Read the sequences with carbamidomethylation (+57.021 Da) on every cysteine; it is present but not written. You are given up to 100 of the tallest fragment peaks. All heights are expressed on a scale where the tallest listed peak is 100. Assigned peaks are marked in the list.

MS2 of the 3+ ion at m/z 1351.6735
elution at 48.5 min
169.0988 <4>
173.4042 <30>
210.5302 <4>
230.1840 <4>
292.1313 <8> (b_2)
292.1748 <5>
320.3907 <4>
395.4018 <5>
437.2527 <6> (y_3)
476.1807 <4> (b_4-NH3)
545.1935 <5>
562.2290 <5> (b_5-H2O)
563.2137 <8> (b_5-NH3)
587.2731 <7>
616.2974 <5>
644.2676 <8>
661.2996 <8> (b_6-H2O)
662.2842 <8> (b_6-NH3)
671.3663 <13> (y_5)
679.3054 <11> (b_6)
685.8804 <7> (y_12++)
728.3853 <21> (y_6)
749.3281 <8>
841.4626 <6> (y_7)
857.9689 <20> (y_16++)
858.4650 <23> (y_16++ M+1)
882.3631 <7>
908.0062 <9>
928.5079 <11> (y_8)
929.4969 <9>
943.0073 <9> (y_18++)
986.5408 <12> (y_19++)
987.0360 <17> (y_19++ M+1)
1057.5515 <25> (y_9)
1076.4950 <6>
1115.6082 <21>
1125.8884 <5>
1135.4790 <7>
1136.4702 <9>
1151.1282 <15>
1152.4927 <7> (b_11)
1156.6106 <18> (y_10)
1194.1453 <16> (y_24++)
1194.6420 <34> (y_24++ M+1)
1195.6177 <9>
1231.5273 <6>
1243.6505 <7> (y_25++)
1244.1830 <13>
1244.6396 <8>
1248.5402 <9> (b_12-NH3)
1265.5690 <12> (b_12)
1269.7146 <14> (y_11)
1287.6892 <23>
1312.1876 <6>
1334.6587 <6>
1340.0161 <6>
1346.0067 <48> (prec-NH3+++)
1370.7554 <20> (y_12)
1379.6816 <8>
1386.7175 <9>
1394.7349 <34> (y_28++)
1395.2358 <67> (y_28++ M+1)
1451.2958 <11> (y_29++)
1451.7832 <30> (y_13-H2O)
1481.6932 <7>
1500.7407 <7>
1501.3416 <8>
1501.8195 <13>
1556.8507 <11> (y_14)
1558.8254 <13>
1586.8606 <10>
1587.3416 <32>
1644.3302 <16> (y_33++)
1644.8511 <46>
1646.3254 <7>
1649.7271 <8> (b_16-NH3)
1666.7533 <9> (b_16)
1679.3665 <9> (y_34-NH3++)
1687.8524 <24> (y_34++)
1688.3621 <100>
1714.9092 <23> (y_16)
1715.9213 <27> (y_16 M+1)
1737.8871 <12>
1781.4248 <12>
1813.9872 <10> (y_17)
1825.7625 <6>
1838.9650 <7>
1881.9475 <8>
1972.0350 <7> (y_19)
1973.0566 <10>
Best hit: QYSNSVSN[+0.9840]GDVISQSVSAGTVSAVGTSVTLVESLGPHYVR
Conf.: 95%
Chemical formula: C173H278N48O64 | Theoretical neutral mass: 4051.9974 Da | Bond coverage: 21 of 39 | Source protein: non-specific serine/threonine protein kinase (spk1, A0A0D8FWM5) | Observed mass: 4051.999 Da | Residues the ladder does not order: Q1-Y2, S3-V6, N8-V11, S13-S15, S17-V21, G25-T26, S27-V28, P36-H37, Y38-R40

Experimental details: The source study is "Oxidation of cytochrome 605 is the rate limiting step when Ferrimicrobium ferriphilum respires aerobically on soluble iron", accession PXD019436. Sample species: Ferrimicrobium acidiphilum DSM 19497. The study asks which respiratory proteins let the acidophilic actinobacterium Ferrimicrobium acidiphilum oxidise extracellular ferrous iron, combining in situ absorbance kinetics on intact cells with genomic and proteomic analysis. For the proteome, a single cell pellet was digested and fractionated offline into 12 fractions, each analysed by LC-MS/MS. The sample: strain: DSM 19497; material: cells. Digest: trypsin. Tandem mass spectra were obtained on Orbitrap Fusion by means of HCD fragmentation.